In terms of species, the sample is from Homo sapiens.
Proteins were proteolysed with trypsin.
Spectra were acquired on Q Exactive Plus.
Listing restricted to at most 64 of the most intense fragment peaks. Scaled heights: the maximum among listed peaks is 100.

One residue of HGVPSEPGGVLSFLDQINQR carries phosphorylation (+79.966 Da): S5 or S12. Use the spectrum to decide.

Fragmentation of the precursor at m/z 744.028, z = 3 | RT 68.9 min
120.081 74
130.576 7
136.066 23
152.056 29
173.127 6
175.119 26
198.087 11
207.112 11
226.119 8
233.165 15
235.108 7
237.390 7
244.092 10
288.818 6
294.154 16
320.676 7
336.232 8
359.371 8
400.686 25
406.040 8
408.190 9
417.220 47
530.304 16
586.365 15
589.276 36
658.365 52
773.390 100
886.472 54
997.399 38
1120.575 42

The modification resides on S5; written in full, HGVPS(+79.97)EPGGVLSFLDQINQR. Judged by b10 at 997.399 and y9 at 1120.575, the fit is to S5 and not to S12.

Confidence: 99%
Ion assignments: 120.081 is imm(F) | 175.119 is y1 | 207.112 is int SF-CO | 235.108 is int SF | 244.092 is int DQ | 294.154 is b3 | 400.686 is b9-H3PO4²⁺ | 417.220 is y3 | 530.304 is y4 | 589.276 is b6-H3PO4 | 658.365 is y5 | 773.390 is y6 | 886.472 is y7 | 997.399 is b10 | 1120.575 is y9